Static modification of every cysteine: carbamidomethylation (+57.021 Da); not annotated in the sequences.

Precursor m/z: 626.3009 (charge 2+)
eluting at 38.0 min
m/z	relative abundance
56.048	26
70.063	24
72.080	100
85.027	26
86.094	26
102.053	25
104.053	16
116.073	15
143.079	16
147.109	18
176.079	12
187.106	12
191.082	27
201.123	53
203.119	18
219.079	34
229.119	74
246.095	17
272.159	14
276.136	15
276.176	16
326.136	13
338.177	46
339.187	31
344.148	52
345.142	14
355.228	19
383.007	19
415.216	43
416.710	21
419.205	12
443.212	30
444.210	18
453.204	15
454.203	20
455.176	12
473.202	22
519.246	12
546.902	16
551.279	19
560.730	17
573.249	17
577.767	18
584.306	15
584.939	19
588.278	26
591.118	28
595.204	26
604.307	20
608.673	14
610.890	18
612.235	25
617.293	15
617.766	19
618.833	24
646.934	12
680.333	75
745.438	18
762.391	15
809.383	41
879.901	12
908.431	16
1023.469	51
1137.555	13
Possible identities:
* VEDVEGAVDYR - 0.99
Molecular formula: C53H82N14O21
Calculated mass: 1250.5779 Da
Matched intensity: 41%
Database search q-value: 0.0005
Source protein: DNA ligase (ligA, I3R8X3)
Position in protein: 281-291
Observed mass: 1250.587 Da
Residues the ladder does not order: V1-E2, G6-V8, Y10-R11
Peak assignments: Imm-V 72.080 | Imm-E 102.053 | a2 201.123 | b2 229.119 | b3-H2O 326.136 | y2 338.177 | b3 344.148 | a4 415.216 | b4 443.212 | y3 453.204 | parent-H2O++ 617.293 | y6 680.333 | y7 809.383 | y8 908.431 | y9 1023.469

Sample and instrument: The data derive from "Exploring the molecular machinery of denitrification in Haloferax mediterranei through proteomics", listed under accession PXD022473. The sample was sourced from Haloferax mediterranei ATCC 33500. Sample conditions: strain: R-4 (ATCC 33500); material: membrane fraction (detergent micelles); genotype: wild type; treatment: anaerobic with 50 mM nitrate (denitrifying); time: 6 days anaerobic incubation; medium: 20% salt water with 0.5% yeast extract; extract: Triton X-100 solubilised membrane proteins; method: reversed-phase peptide LC, positive ESI QTOF, Auto MS/MS. Proteolysis: trypsin. Note that fragmentation was by CID.